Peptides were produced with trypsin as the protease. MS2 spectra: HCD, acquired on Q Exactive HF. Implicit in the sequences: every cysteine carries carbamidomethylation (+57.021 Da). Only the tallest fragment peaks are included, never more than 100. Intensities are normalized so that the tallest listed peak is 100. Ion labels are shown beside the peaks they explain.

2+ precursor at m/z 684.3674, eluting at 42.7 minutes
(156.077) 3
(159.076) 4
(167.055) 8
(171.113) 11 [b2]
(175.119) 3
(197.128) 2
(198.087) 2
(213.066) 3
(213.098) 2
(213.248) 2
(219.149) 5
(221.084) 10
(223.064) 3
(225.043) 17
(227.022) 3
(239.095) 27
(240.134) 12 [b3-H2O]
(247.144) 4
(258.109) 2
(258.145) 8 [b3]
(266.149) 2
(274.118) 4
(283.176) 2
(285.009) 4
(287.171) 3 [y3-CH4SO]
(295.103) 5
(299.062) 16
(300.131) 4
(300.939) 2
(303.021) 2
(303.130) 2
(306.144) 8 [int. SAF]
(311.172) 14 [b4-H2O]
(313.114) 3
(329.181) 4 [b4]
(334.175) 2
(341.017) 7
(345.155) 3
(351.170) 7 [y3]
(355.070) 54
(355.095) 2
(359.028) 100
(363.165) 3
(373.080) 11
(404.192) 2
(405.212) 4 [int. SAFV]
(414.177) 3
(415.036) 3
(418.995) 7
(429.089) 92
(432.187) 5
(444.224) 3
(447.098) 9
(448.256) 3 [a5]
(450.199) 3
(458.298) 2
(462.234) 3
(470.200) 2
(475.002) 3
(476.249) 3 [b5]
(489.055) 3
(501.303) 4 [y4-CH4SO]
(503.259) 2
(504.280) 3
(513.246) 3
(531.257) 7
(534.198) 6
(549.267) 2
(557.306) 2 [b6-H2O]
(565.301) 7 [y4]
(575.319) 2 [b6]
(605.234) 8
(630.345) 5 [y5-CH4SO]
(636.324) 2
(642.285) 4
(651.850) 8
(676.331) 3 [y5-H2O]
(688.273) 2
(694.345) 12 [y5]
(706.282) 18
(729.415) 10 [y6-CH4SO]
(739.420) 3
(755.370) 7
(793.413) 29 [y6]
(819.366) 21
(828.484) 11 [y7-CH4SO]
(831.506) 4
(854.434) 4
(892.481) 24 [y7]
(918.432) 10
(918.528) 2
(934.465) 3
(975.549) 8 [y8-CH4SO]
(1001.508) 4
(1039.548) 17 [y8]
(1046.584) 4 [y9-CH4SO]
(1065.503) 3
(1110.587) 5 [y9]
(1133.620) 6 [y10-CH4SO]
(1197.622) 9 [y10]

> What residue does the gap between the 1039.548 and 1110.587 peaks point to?
The interval measures 71.039 and matches alanine (A), residue mass 71.037.

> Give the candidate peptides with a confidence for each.
GISAFVVEK(+86.04)GM(+15.99)K
Chance of being right: 90%
Other contenders: none found

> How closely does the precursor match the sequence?
The m/z calculates to 684.3656, so the error is +2.6 ppm.

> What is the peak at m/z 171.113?
The peak at m/z 171.113 belongs to b2, i.e. the first 2 residues (GI), charge 1+.